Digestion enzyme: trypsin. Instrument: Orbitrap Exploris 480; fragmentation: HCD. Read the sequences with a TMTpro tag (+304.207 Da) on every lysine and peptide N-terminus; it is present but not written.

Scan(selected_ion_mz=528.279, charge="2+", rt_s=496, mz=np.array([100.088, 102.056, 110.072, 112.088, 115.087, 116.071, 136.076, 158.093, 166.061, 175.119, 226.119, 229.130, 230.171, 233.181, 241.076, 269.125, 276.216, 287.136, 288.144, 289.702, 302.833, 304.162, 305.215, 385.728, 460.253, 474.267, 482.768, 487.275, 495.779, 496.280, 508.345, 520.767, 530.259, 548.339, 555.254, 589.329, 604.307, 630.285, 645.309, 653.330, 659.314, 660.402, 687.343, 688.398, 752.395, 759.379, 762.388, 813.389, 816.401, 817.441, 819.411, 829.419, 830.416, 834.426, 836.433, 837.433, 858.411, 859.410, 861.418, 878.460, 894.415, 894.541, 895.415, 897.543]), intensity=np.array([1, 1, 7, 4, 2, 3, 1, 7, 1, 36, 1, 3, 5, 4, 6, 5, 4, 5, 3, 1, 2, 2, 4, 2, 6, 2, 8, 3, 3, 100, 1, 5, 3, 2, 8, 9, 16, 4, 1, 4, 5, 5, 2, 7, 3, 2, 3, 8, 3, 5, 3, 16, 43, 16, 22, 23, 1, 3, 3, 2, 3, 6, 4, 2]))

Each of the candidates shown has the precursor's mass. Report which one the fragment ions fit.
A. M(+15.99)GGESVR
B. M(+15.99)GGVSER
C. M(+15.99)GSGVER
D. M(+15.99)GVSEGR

C - M(+15.99)GSGVER. Matched fragment ions of the b and y series: 2 for A, 4 for B, 6 for C and 2 for D.

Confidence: 99%
Peak assignments: 175.119 -> y1, 304.162 -> y2, 460.253 -> y4, 604.307 -> y6, 653.330 -> b4, 752.395 -> b5, 158.093 -> y1-NH3, 287.136 -> y2-NH3, 530.259 -> y5-NH3, 589.329 -> b4-CH4SO, 688.398 -> b5-CH4SO, 817.441 -> b6-CH4SO, 496.280 -> precursor-CH4SO²⁺, 102.056 -> E immonium, 112.088 -> R-NH3 immonium, 305.215 -> intact tag